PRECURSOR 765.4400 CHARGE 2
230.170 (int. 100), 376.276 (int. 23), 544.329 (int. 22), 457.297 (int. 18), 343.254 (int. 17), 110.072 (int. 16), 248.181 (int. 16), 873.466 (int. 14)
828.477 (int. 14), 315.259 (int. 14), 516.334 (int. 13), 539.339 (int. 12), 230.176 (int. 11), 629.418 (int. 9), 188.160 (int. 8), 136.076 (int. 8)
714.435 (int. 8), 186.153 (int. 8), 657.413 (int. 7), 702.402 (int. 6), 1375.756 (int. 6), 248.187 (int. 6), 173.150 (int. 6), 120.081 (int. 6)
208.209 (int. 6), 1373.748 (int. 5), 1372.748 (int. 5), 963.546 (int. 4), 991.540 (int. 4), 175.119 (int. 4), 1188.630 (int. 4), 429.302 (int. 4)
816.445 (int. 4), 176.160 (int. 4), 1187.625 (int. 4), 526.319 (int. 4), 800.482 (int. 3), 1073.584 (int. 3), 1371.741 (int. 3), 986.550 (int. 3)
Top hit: (+229.16)-LNSIGNYYK(+229.16) (prob. 99%)
Mods: a TMT 6/10/11-plex tag on the N-terminus and a TMT 6/10/11-plex tag on K9; Elemental formula: C65[13C]8H114N14[15N]2O19; Calculated monoisotopic mass: 1528.8655 Da; Bonds covered: 8 of 8; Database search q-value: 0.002; Protein: Delta(24)-sterol reductase (DHCR24, Q15392); Residues: 293-301; Neutral mass: 1528.865 Da; Order not fixed by the main ion series: none
Ion assignments: 136.08 immonium Y | 230.17 intact tag | 315.26 a1 | 343.25 b1 | 376.28 y1 | 429.30 a2 | 457.30 b2 | 516.33 a3 | 526.32 b3-H2O | 539.34 y2 | 544.33 b3 | 629.42 a4 | 657.41 b4 | 702.40 y3 | 714.44 b5 | 800.48 a6 | 816.45 y4 | 828.48 b6 | 873.47 y5 | 963.55 a7 | 986.55 y6 | 991.54 b7 | 1073.58 y7 | 1187.63 y8 | 1188.63 y8 isotope

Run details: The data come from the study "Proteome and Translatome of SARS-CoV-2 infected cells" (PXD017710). The sample was obtained from Homo sapiens. Experimental condition: run type: fraction series; material: cells; fraction: 6. Enzyme used for proteolysis: trypsin. Fragmentation by HCD; spectra measured on Q Exactive HF.